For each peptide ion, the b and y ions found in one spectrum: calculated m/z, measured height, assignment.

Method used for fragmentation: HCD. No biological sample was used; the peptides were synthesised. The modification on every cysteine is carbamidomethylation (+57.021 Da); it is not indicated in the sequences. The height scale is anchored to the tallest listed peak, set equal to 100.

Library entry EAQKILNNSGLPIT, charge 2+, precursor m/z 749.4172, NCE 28
330.202/100% (y3)
1168.632/36% (b11)
1055.548/8% (b10)
683.409/7% (b6)
570.325/7% (b5)
233.150/5% (y2)
633.346/5% (b12^2)
528.278/4% (b10^2)
689.888/3% (b13^2)
457.241/3% (b4)
443.286/3% (y4)
797.452/2% (b7)
584.820/2% (b11^2)
329.146/2% (b3)
998.527/2% (b9)
815.426/2% (y8)
911.495/2% (b8)
120.066/1% (y1)
928.510/1% (y9)
701.383/1% (y7)
587.340/1% (y6)
500.308/1% (y5)
649.377/1% (y12^2)

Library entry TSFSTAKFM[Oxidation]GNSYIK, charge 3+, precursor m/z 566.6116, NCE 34
189.087/100% (b2)
147.113/77% (y1)
681.840/73% (y12^2)
975.460/55% (y8)
552.281/42% (y9^2)
260.197/41% (y2)
681.357/38% (y6)
587.800/34% (y10^2)
723.367/33% (b7)
638.324/33% (y11^2)
755.374/33% (y13^2)
828.392/26% (y7)
1103.555/13% (y9)
510.292/12% (y4)
423.260/11% (y3)
336.155/9% (b3)
798.890/8% (y14^2)
1174.593/7% (y10)
624.335/5% (y5)
488.234/3% (y8^2)
423.187/3% (b4)
1362.672/2% (y12)
1275.640/2% (y11)

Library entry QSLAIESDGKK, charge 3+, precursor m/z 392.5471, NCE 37
332.229/100% (y3)
534.288/95% (y5)
663.331/83% (y6)
147.113/68% (y1)
329.182/42% (b3)
447.256/38% (y4)
400.219/29% (b4)
275.208/27% (y2)
216.098/25% (b2)
776.415/17% (y7)
847.452/13% (y8)
267.648/9% (y5^2)
388.711/7% (y7^2)
166.618/5% (y3^2)

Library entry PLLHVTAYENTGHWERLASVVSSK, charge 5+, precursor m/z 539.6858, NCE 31
461.287/100% (b4)
654.994/63% (y17^3)
631.349/58% (y11^2)
147.113/53% (y1)
678.673/52% (y18^3)
712.355/46% (y19^3)
211.144/44% (b2)
835.934/42% (y15^2)
728.389/38% (y13^2)
231.147/32% (b4^2)
331.205/31% (b6^2)
900.455/31% (y16^2)
600.639/27% (y16^3)
321.177/27% (y3)
699.878/24% (y12^2)
280.681/23% (b5^2)
745.378/21% (y20^3)
234.145/19% (y2)
981.987/17% (y17^2)
606.346/16% (y6)
557.625/15% (y15^3)
466.921/15% (y12^3)
324.228/14% (b3)
560.355/12% (b5)
673.346/12% (b17^3)
420.245/11% (y4)
366.724/11% (b7^2)
717.362/11% (b13^2)
538.309/10% (y10^2)
512.777/8% (b9^2)
519.611/7% (y14^3)
485.928/7% (y13^3)

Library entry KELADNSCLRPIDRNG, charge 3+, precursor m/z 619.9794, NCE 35
800.897/100% (y14^2)
651.323/87% (y11^2)
865.418/68% (y15^2)
346.183/65% (y3)
744.355/64% (y13^2)
671.347/50% (y6)
708.836/31% (y12^2)
258.145/13% (b2)
594.296/10% (b10^2)
594.301/10% (y10^2)
461.210/9% (y4)
371.229/6% (b3)
557.293/5% (b5)
550.785/4% (y9^2)
190.082/3% (y2)
470.770/3% (y8^2)
574.294/2% (y5)
442.266/2% (b4)

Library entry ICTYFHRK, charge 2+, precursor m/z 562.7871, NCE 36
851.452/100% (y6)
750.405/53% (y5)
1011.483/50% (y7)
587.341/49% (y4)
440.273/31% (y3)
506.245/30% (y7^2)
274.122/26% (b2)
303.214/17% (y2)
375.706/7% (y5^2)
294.174/7% (y4^2)
426.230/6% (y6^2)
375.170/5% (b3)
147.113/3% (y1)
489.734/1% (b7^2)